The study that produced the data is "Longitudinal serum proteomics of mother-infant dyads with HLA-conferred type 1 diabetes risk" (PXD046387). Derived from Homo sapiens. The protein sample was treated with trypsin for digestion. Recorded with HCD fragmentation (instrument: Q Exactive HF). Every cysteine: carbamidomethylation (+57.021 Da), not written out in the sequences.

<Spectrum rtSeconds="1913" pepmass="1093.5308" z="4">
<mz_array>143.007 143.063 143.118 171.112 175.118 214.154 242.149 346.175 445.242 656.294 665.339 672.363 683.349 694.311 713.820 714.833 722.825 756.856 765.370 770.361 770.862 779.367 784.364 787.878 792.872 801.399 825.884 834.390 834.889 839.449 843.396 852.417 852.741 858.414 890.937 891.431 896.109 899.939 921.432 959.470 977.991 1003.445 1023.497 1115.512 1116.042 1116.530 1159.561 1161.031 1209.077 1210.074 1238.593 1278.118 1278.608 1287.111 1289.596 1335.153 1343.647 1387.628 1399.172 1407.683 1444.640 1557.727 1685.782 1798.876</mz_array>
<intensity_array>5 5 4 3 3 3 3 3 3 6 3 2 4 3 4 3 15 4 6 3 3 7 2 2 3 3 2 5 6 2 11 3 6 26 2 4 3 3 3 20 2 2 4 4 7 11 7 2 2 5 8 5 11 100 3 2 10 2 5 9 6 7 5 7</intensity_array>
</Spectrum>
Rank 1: TPFVTHPGYDTGNGIQLPGTSGQQPSVGQQMIFEEHGFRR (prob. 0.90)
Mods: none
Precursor error: +0.3 ppm
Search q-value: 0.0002
Protein match: Fibronectin (FN1, P02751)
Position in protein: 2111-2150
Taxon: Homo sapiens
Annotated peaks: 175.12 -> y1, 672.36 -> y5, 801.40 -> y6, 959.47 -> y16++, 1023.50 -> y17++, 1116.04 -> y19++, 1159.56 -> y20++, 1210.07 -> y21++, 1238.59 -> y22++, 1287.11 -> y23++, 858.41 -> y23+++, 1343.65 -> y24++, 896.11 -> y24+++, 1407.68 -> y25++, 346.18 -> b3, 445.24 -> b4, 683.35 -> b6, 1115.51 -> b10, 1387.63 -> b13, 694.31 -> b13++, 1444.64 -> b14, 722.83 -> b14++, 1557.73 -> b15, 779.37 -> b15++, 1685.78 -> b16, 843.40 -> b16++, 1798.88 -> b17, 899.94 -> b17++, 1278.12 -> y23-H2O++, 1278.61 -> y23-NH3++, 1335.15 -> y24-NH3++, 1399.17 -> y25-NH3++, 665.34 -> b6-H2O, 713.82 -> b14-H2O++, 770.36 -> b15-H2O++, 770.86 -> b15-NH3++, 834.39 -> b16-H2O++, 834.89 -> b16-NH3++, 890.94 -> b17-H2O++, 891.43 -> b17-NH3++, 171.11 -> a2, 214.15 -> int IQ-CO, 242.15 -> int IQ